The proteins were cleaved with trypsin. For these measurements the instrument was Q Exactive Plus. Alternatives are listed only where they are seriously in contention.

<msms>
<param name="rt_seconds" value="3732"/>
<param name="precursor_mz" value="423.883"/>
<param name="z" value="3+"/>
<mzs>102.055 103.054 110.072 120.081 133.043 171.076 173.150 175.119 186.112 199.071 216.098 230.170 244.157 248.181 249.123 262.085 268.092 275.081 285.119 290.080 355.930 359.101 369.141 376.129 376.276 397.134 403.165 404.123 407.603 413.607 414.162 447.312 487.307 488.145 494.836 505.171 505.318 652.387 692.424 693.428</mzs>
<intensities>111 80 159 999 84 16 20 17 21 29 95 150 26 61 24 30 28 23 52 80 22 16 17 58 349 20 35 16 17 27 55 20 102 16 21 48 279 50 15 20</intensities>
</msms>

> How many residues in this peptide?
The peptide has 8 residues.

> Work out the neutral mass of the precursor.
1268.627 Da, found by subtracting 1.00728 from the m/z and multiplying the difference by 3.

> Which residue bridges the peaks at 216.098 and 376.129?
The gap amounts to 160.031; the matching residue is cysteine (C) with carbamidomethylation at residue mass 160.031.

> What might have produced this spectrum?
{"TNC[Carbamidomethyl]ELFEK[TMT6plex]": "99%"}

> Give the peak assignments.
y1 376.28
y2 505.32
y3 652.39
b2 216.10
b3 376.13
b4 505.17
y2-H2O 487.31
y2-H2O^2+ 244.16
b2-NH3 199.07
b3-NH3 359.10
b4-NH3 488.15
internal-C[Carbamidomethyl]E-CO 262.09
internal-NC[Carbamidomethyl] 275.08
internal-C[Carbamidomethyl]E 290.08
internal-C[Carbamidomethyl]EL 403.17
internal-NC[Carbamidomethyl]E 404.12
imm. E 102.06
imm. F 120.08
imm. C(cam) 133.04
intact tag 230.17